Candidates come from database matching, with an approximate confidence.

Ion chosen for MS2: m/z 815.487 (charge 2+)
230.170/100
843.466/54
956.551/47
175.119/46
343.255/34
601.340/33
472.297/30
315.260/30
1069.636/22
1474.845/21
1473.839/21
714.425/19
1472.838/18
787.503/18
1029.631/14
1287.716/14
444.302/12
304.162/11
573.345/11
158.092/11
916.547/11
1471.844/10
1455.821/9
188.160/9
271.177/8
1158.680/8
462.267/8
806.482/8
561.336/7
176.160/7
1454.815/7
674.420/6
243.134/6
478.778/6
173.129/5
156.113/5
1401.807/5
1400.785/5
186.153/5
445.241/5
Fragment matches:
175.119,y1 +R
462.267,y4 +SSL
561.336,y5 +V
674.420,y6 +L
787.503,y7 +L
916.547,y8 +E
1029.631,y9 +L
1158.680,y10 +E
1287.716,y11 +E
343.255,b1 +[TMT6plex]-L
472.297,b2 +E
601.340,b3 +E
714.425,b4 +L
843.466,b5 +E
956.551,b6 +L
1069.636,b7 +L
158.092,y1-NH3
271.177,y2-NH3
445.241,y4-NH3
315.260,a1
444.302,a2
573.345,a3
806.482,precursor-H2O++
243.134,internal EL
230.170,whole tag
Hits:
- [TMT6plex]-LEELELLVSSLR | 99%
Modified residues: a TMT 6/10/11-plex tag on the N-terminus; Molecular formula: C70[13C]4H129N16[15N]O23; Monoisotopic mass: 1628.9552 Da; Matched intensity: 79%; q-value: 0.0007; Protein match: Tenascin (Tnc, Q80YX1); Protein positions: 126-137; Protein's organism: Mus musculus; Observed mass: 1628.959 Da

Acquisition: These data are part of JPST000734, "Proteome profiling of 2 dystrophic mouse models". Biological source: Mus musculus. Conditions of this sample: strain: C57BL/6 background; material: tibialis anterior muscle; health: mixed: healthy and Duchenne muscular dystrophy models; time: 80 weeks of age; multiplexed genotypes: wild type, mdx, mdx52 (3 mice each); fraction: IEF fraction 31. Digested with trypsin. Acquisition details: instrument Q Exactive, fragmentation HCD.